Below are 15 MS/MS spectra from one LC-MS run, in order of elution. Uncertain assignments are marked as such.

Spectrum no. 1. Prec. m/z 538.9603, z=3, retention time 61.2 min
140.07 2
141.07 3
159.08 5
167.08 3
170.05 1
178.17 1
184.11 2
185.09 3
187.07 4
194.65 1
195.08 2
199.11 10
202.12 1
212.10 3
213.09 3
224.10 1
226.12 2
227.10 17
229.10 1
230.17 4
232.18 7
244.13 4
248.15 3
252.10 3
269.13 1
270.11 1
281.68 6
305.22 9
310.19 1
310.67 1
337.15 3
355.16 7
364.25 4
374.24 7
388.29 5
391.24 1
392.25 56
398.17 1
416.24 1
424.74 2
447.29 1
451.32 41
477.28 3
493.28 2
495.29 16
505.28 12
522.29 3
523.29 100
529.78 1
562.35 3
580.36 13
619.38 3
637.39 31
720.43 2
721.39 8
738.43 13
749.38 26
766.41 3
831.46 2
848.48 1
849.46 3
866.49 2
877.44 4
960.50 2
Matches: {"(+304.21)-SMPEQTGEK(+304.21)": "99%"}
Peak annotations:
- y1, 451.32
- y2, 580.36
- y3, 637.39
- y4, 738.43
- y5, 866.49
- b1, 392.25
- b2, 523.29
- b4, 749.38
- b5, 877.44
- y2-H2O, 562.35
- y2-H2O++, 281.68
- y3-H2O, 619.38
- y3-H2O++, 310.19
- y4-H2O, 720.43
- y5-H2O, 848.48
- y5-NH3, 849.46
- y5-H2O++, 424.74
- b2-H2O, 505.28
- a1, 364.25
- a2, 495.29
- a4, 721.39
- internal-TG-H2O, 141.07
- internal-TG, 159.08
- internal-GE, 187.07
- internal-PE-CO, 199.11
- internal-PE, 227.10
- internal-MP, 229.10
- internal-PEQ-H2O, 337.15
- internal-PEQ, 355.16
- cleaved tag, 305.22

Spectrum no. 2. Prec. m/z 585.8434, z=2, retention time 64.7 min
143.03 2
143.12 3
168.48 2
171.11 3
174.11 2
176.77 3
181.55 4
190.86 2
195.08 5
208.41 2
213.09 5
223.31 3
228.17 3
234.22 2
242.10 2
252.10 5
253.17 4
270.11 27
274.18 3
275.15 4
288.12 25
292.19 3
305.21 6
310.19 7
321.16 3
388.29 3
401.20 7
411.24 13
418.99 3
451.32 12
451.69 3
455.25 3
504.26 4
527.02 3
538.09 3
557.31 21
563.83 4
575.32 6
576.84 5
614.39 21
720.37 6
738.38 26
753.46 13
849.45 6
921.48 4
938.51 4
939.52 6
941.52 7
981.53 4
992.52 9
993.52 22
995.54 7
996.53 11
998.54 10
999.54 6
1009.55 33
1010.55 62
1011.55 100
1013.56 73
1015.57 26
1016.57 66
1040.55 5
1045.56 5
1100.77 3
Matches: {"(+42.01)-STGLRYK(+304.21)": "95%"}
Peak annotations:
- y1, 451.32
- y2, 614.39
- b3, 288.12
- b4, 401.20
- b5, 557.31
- b6, 720.37
- y3-NH3, 753.46
- b2-H2O, 213.09
- b3-H2O, 270.11
- precursor-H2O++, 576.84
- cleaved tag, 305.21

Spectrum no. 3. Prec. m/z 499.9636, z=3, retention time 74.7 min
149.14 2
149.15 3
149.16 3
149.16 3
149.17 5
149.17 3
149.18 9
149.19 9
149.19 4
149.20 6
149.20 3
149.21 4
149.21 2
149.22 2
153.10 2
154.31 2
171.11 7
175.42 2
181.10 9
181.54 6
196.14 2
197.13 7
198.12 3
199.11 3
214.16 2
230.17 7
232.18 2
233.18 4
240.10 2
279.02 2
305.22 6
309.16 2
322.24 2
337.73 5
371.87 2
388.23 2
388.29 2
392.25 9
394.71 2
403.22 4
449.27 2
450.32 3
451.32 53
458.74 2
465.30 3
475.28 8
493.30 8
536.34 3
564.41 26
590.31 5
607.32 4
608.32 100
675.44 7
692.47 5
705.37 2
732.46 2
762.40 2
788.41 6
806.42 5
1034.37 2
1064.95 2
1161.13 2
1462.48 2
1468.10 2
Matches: {"(+304.21)-STDPTQIK(+304.21)": "99%"}
Peak annotations:
- y1, 451.32
- y2, 564.41
- y3, 692.47
- b1, 392.25
- b2, 493.30
- b3, 608.32
- b4, 705.37
- b5, 806.42
- y3-NH3, 675.44
- b2-H2O, 475.28
- b3-H2O, 590.31
- b5-H2O, 788.41
- a2, 465.30
- internal-PT-CO, 171.11
- internal-PT-H2O, 181.10
- internal-PT, 199.11
- cleaved tag, 305.22

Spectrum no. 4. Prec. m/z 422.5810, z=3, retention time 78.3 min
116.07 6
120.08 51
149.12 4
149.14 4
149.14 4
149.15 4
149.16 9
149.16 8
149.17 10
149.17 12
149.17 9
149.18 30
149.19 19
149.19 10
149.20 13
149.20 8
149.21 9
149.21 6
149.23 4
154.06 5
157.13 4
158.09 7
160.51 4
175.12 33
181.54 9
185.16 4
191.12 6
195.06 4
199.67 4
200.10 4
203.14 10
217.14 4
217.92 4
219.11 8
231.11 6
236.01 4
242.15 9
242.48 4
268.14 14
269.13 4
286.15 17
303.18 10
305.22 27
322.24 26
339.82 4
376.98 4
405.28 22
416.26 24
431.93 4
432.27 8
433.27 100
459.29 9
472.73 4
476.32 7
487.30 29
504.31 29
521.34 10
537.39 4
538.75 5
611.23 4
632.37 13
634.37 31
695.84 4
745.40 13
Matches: {"(+304.21)-QAQFALQR": "99%"}
Peak annotations:
- y1, 175.12
- y2, 303.18
- y3, 416.26
- y4, 487.30
- y5, 634.37
- b1, 433.27
- b2, 504.31
- b3, 632.37
- y1-NH3, 158.09
- y2-NH3, 286.15
- y6-NH3, 745.40
- a1, 405.28
- a2, 476.32
- internal-FA-CO, 191.12
- internal-AQ, 200.10
- internal-FA, 219.11
- internal-LQ, 242.15
- imm F, 120.08
- cleaved tag, 305.22

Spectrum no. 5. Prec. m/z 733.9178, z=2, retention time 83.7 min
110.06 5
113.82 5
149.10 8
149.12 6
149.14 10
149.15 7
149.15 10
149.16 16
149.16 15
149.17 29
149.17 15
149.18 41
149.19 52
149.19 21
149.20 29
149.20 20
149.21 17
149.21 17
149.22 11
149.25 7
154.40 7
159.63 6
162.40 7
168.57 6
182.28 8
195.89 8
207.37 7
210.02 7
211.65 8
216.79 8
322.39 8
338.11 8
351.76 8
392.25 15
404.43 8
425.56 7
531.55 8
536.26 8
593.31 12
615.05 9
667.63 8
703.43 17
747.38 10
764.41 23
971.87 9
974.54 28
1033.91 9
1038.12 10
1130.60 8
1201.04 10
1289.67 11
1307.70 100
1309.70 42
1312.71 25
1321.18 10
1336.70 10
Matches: {"(+304.21)-STPLPGPPGSPR": "90%"}
Peak annotations:
- y8, 764.41
- y10, 974.54
- b1, 392.25
- b4, 703.43
- y6-NH3, 593.31
- y8-NH3, 747.38

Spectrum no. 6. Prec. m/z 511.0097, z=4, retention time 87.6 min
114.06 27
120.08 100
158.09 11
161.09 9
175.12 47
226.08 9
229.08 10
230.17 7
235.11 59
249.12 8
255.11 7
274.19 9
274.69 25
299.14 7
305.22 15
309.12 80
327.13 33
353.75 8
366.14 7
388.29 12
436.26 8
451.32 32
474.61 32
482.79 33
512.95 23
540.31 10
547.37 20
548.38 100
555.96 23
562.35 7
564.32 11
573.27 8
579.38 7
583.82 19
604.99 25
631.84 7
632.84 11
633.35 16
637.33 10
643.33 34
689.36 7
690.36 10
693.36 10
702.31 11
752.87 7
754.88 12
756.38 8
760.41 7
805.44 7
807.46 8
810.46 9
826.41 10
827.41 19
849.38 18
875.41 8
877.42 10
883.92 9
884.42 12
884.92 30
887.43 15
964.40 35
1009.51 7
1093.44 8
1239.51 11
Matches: {"(+42.01)-ADFEDRVSDEEK(+304.21)VR": "99%"}
Peak annotations:
- y1, 175.12
- y2, 274.19
- y3++, 353.75
- y5++, 482.79
- y6++, 540.31
- y7++, 583.82
- y8++, 633.35
- y9+++, 474.61
- y10+++, 512.95
- y11+++, 555.96
- y12+++, 604.99
- y13+++, 643.33
- b1, 114.06
- b2, 229.08
- b12++, 884.42
- y1-NH3, 158.09
- y10-NH3++, 760.41
- imm F, 120.08
- cleaved tag, 305.22

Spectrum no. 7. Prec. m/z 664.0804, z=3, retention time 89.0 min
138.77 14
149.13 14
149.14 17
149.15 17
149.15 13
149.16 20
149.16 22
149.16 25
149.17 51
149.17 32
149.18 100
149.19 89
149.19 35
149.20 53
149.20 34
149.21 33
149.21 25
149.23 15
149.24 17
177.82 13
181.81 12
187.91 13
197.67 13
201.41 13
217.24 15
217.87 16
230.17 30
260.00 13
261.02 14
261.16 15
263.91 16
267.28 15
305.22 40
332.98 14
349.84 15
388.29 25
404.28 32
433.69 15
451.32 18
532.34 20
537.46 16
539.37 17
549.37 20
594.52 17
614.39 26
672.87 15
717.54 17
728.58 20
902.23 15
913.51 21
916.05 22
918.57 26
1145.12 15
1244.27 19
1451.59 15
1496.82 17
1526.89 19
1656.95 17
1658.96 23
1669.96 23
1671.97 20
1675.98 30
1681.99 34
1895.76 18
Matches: {"(+304.21)-VQK(+304.21)IGQNYK(+304.21)": "90%"}
Peak annotations:
- y1, 451.32
- y2, 614.39
- y5, 913.51
- b1, 404.28
- b2, 532.34
- b4++, 539.37
- cleaved tag, 305.22

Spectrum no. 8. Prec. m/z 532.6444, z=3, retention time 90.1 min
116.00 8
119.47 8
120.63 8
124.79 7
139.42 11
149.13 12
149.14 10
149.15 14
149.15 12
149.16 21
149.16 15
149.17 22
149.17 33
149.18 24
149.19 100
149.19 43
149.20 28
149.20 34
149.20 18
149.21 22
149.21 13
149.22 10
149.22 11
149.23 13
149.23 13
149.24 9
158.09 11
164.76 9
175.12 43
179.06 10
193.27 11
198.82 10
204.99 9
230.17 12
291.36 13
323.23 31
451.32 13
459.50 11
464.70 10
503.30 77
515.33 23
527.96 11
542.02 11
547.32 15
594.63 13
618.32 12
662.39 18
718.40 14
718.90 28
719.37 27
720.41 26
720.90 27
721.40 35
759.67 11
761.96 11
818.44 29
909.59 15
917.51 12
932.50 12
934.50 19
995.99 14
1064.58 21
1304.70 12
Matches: {"(+304.21)-ARFVVTDGGITR": "99%"}
Peak annotations:
- y1, 175.12
- y5, 503.30
- y6, 618.32
- y7, 719.37
- y8, 818.44
- y9, 917.51
- y10, 1064.58
- b7++, 547.32
- y1-NH3, 158.09
- b2-NH3, 515.33
- b3-NH3, 662.39

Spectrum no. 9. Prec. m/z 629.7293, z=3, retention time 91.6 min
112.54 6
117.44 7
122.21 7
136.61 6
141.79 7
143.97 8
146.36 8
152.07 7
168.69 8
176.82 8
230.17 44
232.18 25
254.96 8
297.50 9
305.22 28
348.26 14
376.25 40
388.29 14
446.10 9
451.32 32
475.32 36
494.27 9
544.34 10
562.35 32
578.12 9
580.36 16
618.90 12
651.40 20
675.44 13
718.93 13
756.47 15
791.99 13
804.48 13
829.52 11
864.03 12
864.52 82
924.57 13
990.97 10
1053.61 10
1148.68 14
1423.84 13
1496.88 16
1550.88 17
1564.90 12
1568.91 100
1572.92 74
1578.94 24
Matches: {"(+304.21)-AVSIEK(+304.21)AEK(+304.21)": "99%"}
Peak annotations:
- y1, 451.32
- y2, 580.36
- y3, 651.40
- y8++, 756.47
- b1, 376.25
- b2, 475.32
- b3, 562.35
- b4, 675.44
- b5, 804.48
- b6++, 618.90
- b8++, 718.93
- b3-H2O, 544.34
- a1, 348.26
- cleaved tag, 305.22

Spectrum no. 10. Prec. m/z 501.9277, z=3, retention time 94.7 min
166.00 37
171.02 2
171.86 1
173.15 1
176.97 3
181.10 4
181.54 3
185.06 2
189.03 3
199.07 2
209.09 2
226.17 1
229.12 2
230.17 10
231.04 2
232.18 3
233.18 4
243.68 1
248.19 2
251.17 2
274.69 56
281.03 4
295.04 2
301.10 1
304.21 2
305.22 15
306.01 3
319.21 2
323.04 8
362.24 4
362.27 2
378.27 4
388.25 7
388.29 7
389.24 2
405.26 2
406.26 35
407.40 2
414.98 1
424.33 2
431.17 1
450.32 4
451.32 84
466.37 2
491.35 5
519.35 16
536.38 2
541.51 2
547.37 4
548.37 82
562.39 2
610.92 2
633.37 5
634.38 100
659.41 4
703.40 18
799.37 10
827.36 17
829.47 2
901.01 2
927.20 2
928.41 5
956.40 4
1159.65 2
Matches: {"(+304.21)-M(+15.99)EDEMPK(+304.21)": "30%", "(+304.21)-M(+15.99)EDMEPK(+304.21)": "15%", "(+304.21)-MEDEM(+15.99)PK(+304.21)": "15%"}
Peak annotations (first sequence):
- y1, 451.32
- y1++, 226.17
- y2, 548.37
- y2++, 274.69
- b5, 956.40
- a5, 928.41
- cleaved tag, 305.22

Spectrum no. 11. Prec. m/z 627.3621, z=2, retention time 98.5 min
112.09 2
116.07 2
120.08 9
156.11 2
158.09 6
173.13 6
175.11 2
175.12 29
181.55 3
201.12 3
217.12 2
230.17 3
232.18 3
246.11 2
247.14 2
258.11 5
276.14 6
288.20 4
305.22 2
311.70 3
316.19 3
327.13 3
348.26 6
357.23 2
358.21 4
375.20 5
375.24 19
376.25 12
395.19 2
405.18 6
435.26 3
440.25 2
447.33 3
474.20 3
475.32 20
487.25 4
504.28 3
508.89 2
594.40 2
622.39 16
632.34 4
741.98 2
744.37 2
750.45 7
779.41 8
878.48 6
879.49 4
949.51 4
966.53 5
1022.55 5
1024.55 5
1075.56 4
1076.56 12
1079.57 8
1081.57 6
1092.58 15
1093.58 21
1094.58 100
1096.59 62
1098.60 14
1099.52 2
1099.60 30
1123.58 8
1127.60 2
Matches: {"(+304.21)-AVFQESIR": "99%"}
Peak annotations:
- y1, 175.12
- y2, 288.20
- y3, 375.24
- y4, 504.28
- y5, 632.34
- y6, 779.41
- y7, 878.48
- b1, 376.25
- b2, 475.32
- b3, 622.39
- b4, 750.45
- b5, 879.49
- b6, 966.53
- y1-NH3, 158.09
- y3-H2O, 357.23
- y3-NH3, 358.21
- y4-NH3, 487.25
- a1, 348.26
- a2, 447.33
- a3, 594.40
- internal-VFQ, 375.20
- internal-FQE, 405.18
- imm R-NH3, 112.09
- imm F, 120.08
- cleaved tag, 305.22

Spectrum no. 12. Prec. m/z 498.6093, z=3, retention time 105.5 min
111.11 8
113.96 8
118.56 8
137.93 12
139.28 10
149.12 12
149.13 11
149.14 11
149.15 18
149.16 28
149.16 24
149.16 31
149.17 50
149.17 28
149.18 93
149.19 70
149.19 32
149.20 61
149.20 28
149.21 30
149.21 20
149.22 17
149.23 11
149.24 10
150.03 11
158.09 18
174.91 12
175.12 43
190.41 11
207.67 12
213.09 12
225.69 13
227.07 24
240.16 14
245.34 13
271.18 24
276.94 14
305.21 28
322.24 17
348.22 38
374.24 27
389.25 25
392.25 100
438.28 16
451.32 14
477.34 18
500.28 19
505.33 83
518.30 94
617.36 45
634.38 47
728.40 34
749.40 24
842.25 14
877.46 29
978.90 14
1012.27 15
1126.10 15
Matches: {"(+304.21)-SLEDQVETLR": "99%"}
Peak annotations:
- y1, 175.12
- y3, 389.25
- y4, 518.30
- y5, 617.36
- b1, 392.25
- b2, 505.33
- b3, 634.38
- b4, 749.40
- b5, 877.46
- y1-NH3, 158.09
- y2-NH3, 271.18
- y4-H2O, 500.28
- y6-NH3, 728.40
- a2, 477.34
- cleaved tag, 305.21

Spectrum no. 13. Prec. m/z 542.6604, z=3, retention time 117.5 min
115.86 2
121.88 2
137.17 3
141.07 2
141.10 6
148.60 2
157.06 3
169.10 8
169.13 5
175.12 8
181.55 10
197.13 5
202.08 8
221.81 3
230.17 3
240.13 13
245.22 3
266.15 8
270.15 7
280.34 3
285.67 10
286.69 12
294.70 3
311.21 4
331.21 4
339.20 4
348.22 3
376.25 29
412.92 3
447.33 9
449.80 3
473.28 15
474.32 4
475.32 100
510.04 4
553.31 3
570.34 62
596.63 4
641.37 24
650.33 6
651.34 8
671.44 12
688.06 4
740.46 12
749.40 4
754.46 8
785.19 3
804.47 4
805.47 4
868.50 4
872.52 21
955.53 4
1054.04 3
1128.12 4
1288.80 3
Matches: {"(+304.21)-AVPVSNIAPAAVGR": "99%"}
Peak annotations:
- y1, 175.12
- y3, 331.21
- y5, 473.28
- y6, 570.34
- y6++, 285.67
- y7, 641.37
- y8, 754.46
- y9, 868.50
- y10, 955.53
- b1, 376.25
- b2, 475.32
- b4, 671.44
- b6, 872.52
- y6-NH3, 553.31
- b5-H2O, 740.46
- a2, 447.33
- internal-AP-CO, 141.10
- internal-AP, 169.10
- internal-VP-CO, 169.13
- internal-VP, 197.13
- internal-SN, 202.08
- internal-APA, 240.13
- internal-PAAV, 339.20

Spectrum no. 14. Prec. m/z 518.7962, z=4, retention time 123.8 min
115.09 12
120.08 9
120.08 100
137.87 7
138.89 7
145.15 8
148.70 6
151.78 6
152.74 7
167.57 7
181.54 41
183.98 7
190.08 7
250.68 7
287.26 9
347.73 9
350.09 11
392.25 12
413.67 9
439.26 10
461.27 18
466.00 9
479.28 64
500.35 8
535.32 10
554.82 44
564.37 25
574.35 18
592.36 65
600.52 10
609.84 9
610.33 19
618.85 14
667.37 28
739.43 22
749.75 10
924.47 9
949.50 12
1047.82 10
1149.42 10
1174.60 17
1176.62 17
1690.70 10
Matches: {"(+304.21)-SSLFPQGLEDSK(+304.21)R": "99%"}
Peak annotations:
- y3++, 347.73
- y7++, 554.82
- y8++, 618.85
- y9++, 667.37
- b1, 392.25
- b2, 479.28
- b3, 592.36
- b4, 739.43
- y8-H2O++, 609.84
- y8-NH3++, 610.33
- b2-H2O, 461.27
- b3-H2O, 574.35
- a3, 564.37
- imm F, 120.08

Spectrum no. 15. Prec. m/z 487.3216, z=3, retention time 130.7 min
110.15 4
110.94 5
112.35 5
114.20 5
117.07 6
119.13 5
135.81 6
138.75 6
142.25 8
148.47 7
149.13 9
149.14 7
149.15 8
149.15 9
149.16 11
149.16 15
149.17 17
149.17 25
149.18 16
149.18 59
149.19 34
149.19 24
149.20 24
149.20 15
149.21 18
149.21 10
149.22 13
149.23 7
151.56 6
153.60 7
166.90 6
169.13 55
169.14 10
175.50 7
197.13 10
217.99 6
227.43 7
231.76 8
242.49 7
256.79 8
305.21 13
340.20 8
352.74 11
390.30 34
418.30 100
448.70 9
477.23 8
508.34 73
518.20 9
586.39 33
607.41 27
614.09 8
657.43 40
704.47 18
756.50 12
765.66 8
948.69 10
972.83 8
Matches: {"(+304.21)-IPAAVPVGK(+304.21)": "99%"}
Peak annotations:
- y2, 508.34
- y3, 607.41
- y4, 704.47
- y4++, 352.74
- b1, 418.30
- b3, 586.39
- b4, 657.43
- b5, 756.50
- a1, 390.30
- cleaved tag, 305.21

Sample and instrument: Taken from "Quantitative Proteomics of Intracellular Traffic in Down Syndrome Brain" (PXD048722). Species: Mus musculus. The study asks whether chronic fluoxetine treatment in young adulthood changes the synaptic proteome of the cerebral cortex in the Ts65Dn Down syndrome mouse model compared with euploid littermates. Male trisomic and euploid mice received fluoxetine or water from 28 to 88 days of age (4 per group), and synaptic fractions were compared by multiplexed quantitative proteomics. Recorded for this sample: strain: Ts65Dn x B6C3F1 offspring; material: cerebral cortex synaptic fraction; extract: Triton-insoluble synaptic fraction. The enzyme used for digestion was trypsin. These spectra were measured on Orbitrap Fusion.